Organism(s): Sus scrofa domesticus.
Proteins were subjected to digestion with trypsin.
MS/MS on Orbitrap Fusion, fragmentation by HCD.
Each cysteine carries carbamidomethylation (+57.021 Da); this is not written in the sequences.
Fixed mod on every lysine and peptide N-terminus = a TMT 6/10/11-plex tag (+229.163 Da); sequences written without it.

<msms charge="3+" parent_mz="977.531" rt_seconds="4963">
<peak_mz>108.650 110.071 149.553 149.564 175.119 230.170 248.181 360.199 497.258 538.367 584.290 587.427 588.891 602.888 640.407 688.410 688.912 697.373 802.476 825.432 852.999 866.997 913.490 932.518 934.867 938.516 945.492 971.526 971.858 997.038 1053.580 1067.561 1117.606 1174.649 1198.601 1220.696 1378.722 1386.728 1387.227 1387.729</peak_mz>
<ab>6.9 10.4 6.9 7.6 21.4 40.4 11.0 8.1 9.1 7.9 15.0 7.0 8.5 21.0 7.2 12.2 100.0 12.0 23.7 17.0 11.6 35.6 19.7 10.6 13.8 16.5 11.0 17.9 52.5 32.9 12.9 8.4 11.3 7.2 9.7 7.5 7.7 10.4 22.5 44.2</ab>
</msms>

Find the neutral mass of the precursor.
Taking the proton mass 1.00728 off the m/z and then multiplying by 3 gives 2929.571 Da.

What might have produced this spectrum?
KKMEGDLNEMEIQLSHANR
ID confidence: 0.99
Next best: -

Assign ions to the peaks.
110.071: H immonium | 175.119: y1+ | 230.170: intact tag | 360.199: y3+ | 497.258: y4+ | 538.367: b3++ | 584.290: y5+ | 587.427: b1+ | 602.888: b4++ | 688.912: b6++ | 697.373: y6+ | 802.476: b8++ | 825.432: y7+ | 866.997: b9++ | 932.518: b10++ | 938.516: y8+ | 971.526: prec-H2O+++ | 971.858: prec-NH3+++ | 997.038: b11++ | 1053.580: b12++ | 1067.561: y9+ | 1117.606: b13++ | 1198.601: y10+